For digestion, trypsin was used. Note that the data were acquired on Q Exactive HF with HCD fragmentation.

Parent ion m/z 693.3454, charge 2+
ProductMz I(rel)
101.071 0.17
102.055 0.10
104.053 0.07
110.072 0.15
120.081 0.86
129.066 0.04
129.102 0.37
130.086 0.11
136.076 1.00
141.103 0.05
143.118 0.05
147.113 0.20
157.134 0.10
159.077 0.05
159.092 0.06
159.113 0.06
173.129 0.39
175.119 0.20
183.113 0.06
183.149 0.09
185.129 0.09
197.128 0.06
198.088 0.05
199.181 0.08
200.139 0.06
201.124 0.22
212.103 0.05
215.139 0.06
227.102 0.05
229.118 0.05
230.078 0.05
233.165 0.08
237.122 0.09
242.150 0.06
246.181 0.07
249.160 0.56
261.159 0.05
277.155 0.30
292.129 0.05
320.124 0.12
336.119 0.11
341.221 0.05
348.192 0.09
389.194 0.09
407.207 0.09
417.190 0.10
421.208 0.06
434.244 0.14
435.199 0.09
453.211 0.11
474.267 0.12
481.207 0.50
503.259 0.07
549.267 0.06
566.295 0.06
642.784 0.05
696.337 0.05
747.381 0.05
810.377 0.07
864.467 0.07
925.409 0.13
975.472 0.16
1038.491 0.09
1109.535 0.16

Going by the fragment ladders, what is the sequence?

Precursor at m/z 693.3454 and 2+, hence neutral mass 1384.676 Da.

y ions read from the C-terminal end; the starting point is water plus a proton (19.018):
y1 147.113: +128.095 = K
y2 246.181: +99.068 = V
y4 434.244: +188.063 = perhaps G + M, or S + T (order unknown)
y5 549.267: +115.023 = D
y6 696.337: +147.070 = F
y7 810.377: +114.040 = N
y8 925.409: +115.032 = D
y9 1038.491: +113.082 = L/I
y10 1109.535: +71.044 = A
From the last y ion to the whole peptide (MH+): 276.15 = perhaps L/I + Y (order unknown)

The b series goes from the N-terminus, and its starting value is a proton (1.007):
b2 277.155: +276.148 = perhaps L/I + Y (order unknown)
b3 348.192: +71.037 = A

From these steps alone: [gap 276.148]ALDNFD[gap 188.063]VK. Any L could be I.

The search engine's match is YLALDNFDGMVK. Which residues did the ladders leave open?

YL weighs 276.147, for the gap of 276.148.
GM weighs 188.062, for the gap of 188.063.
The peptide's calculated mass is 1384.670 Da.

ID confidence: high
Peak annotations:
m/z 104.053: immonium M
m/z 120.081: immonium F
m/z 129.102: y(1)-H2O
m/z 130.086: y(1)-NH3
m/z 136.076: immonium Y
m/z 147.113: y(1)
m/z 157.134: internal LA-CO
m/z 185.129: internal LA
m/z 201.124: internal LD-CO
m/z 229.118: internal LD
m/z 230.078: internal DN
m/z 246.181: y(2)
m/z 249.160: a(2)
m/z 277.155: b(2)
m/z 320.124: internal FDG
m/z 348.192: b(3)
m/z 434.244: y(4)
m/z 549.267: y(5)
m/z 696.337: y(6)
m/z 810.377: y(7)
m/z 925.409: y(8)
m/z 1038.491: y(9)
m/z 1109.535: y(10)